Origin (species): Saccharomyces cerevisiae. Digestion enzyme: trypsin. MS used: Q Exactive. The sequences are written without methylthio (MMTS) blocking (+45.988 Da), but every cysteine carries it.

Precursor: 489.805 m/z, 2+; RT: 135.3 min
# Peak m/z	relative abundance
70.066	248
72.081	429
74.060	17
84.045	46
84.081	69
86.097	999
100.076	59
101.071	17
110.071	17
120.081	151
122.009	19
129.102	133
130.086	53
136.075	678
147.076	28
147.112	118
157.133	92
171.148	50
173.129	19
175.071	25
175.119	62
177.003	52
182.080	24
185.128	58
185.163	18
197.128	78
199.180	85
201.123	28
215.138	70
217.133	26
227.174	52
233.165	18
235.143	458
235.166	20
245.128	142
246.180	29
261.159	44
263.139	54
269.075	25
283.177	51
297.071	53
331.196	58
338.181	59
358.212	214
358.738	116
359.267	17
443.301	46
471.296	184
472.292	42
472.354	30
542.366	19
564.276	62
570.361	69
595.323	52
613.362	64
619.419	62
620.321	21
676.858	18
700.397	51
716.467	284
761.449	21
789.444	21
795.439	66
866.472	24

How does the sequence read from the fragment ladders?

Given a precursor m/z of 489.805 and a charge of 2+, the neutral mass equals 977.595 Da.

Take water plus a proton (19.018) as the start and read the y series from the C-terminus:
y1 147.112: +128.094 = K
y2 246.180: +99.068 = V
y3 359.267: +113.087 = L/I
y4 472.354: +113.087 = L/I
y5 619.419: +147.065 = F
y6 716.467: +97.048 = P
Whole peptide (MH+) minus the last y ion: 262.14 = a gap, perhaps V + Y

Combined: <gap 262.14>PFLLVK. These steps give only the mass of each gap. L stands for leucine or isoleucine, which have the same mass.

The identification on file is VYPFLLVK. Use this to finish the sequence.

The gap of 262.14 is VY, calculated 262.132.
Peptide mass: 977.595 Da (calculated).

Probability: 99%
Assigned peaks:
86.097	Imm-L/I
136.075	Imm-Y
235.143	a2
72.081	Imm-V
716.467	y6
70.066	Imm-P
358.212	int PFL
471.296	int PFLL
120.081	Imm-F
245.128	b2-H2O
129.102	y1-H2O
147.112	y1
358.738	y6++
199.180	int LL-CO
84.081	Imm-K-NH3
570.361	int PFLLV
619.419	y5
263.139	b2
130.086	y1-NH3
227.174	int LL
261.159	int FL
472.354	y4
246.180	y2
233.165	int FL-CO
359.267	y3